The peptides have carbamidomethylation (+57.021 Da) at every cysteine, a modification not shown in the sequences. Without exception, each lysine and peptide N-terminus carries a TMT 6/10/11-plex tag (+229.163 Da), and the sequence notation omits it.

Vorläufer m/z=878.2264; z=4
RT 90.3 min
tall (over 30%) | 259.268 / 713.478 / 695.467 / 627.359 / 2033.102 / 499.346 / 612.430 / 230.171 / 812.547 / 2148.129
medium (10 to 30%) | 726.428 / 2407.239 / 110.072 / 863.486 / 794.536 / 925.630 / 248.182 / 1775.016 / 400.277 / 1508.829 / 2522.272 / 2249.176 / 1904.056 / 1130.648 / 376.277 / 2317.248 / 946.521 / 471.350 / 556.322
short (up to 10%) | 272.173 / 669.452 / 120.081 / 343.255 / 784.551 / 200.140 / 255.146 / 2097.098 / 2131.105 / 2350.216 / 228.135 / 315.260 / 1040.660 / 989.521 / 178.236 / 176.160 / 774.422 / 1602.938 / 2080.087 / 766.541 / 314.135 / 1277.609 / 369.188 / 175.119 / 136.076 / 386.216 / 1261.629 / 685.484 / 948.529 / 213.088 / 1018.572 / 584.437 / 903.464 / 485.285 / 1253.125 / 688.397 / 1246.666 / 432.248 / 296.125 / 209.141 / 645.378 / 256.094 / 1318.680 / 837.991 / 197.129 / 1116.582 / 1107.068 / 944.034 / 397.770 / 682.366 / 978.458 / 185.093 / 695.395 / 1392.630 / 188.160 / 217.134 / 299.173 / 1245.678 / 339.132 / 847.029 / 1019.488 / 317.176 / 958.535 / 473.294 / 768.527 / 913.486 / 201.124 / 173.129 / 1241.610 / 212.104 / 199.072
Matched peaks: 713.478: b5 | 695.467: b5-H2O | 627.359: y6 | 2033.102: y17-CH4SO | 499.346: b3 | 612.430: b4 | 230.171: intact tag | 812.547: b6 | 2148.129: y18-CH4SO | 726.428: y7 | 2407.239: y21-CH4SO | 110.072: H immonium | 863.486: y8 | 794.536: b6-H2O | 925.630: b7 | 1775.016: y15-CH4SO | 400.277: b2 | 2249.176: y19-CH4SO | 1904.056: y16-CH4SO | 1130.648: y11-CH4SO | 946.521: y9-CH4SO | 471.350: a3 | 556.322: y5 | 272.173: y2 | 343.255: b1 | 784.551: a6 | 200.140: int LN-CO | 255.146: y2-NH3 | 2097.098: y17 | 2350.216: y20-CH4SO | 228.135: int LN | 315.260: a1 | 1602.938: y13-CH4SO | 2080.087: y17-NH3 | 369.188: y3-NH3 | 175.119: y1 | 386.216: y3 | 685.484: a5 | 584.437: a4 | 485.285: y4 | 432.248: y8++ | 645.378: int TAKD | 1245.678: y12-CH4SO | 473.294: int KD | 201.124: int TV | 173.129: int TV-CO | 212.104: int NP
Peptide matches:
#1 IGVLTVLNGTTDEETAKDIAM[+15.9949]HVAAVNPR - strong, 90%
Chemical formula: C146[13C]8H259N39[15N]2O49S
Theoretical neutral mass: 3508.8965 Da
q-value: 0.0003
From protein: Elongation factor Ts (tsf, P80700)
Location: 162-190
Species: Bacillus subtilis
Order taken from the database: N8-D12, E13-M21

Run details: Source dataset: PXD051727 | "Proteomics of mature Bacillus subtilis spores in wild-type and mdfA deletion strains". Taxon: Bacillus subtilis PY79. Sample conditions: strain: PY79; material: mature spores; extract: high pH reversed-phase peptide fraction; fraction: 5. The proteins had been digested by trypsin. The spectra were recorded on Orbitrap Fusion.